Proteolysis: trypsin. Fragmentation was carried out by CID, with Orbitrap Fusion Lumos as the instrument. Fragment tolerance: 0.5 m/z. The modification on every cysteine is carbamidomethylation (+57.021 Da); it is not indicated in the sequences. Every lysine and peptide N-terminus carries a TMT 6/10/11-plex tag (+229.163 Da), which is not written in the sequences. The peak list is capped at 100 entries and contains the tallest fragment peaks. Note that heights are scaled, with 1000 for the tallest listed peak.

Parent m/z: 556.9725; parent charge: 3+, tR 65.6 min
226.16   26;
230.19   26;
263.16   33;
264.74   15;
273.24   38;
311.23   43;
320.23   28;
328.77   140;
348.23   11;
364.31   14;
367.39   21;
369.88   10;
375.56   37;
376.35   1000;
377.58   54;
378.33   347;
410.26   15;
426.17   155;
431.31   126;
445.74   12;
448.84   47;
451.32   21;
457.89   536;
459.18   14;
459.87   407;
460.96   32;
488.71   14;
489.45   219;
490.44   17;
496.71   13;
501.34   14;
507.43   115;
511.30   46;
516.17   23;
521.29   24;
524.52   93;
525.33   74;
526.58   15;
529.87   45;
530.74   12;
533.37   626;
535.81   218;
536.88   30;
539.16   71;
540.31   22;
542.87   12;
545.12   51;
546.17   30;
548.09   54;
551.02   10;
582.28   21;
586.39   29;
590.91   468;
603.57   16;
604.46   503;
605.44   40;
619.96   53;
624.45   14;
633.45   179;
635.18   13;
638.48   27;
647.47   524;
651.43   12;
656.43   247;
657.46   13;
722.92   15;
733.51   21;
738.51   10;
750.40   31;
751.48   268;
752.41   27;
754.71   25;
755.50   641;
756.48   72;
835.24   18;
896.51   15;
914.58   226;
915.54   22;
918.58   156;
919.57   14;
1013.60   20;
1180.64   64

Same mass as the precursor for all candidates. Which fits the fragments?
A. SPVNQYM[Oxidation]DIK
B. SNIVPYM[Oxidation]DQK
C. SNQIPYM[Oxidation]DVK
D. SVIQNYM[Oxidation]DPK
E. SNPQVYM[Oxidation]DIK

E. b and y ions that find a matching peak: 10 for A, 3 for B, 3 for C, 2 for D and 14 for E.

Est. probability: 99%
What each peak is: b4^2+ 328.77; y1 376.35; b5^2+ 378.33; b2 431.31; y5-H2O^2+ 448.84; y5^2+ 457.89; b6^2+ 459.87; y2 489.45; y2 M+1 490.44; y6^2+ 507.43; b3-NH3 511.30; b7-H2O^2+ 524.52; b7^2+ 533.37; y3-H2O 586.39; b8^2+ 590.91; y3 604.46; y3 M+1 605.44; y8^2+ 619.96; b9^2+ 647.47; b4 656.43; b4 M+1 657.46; y4-H2O 733.51; y4 751.48; y4 M+1 752.41; b5 755.50; b5 M+1 756.48; y5 914.58; y5 M+1 915.54; b6 918.58; b6 M+1 919.57; y6 1013.60; b8 1180.64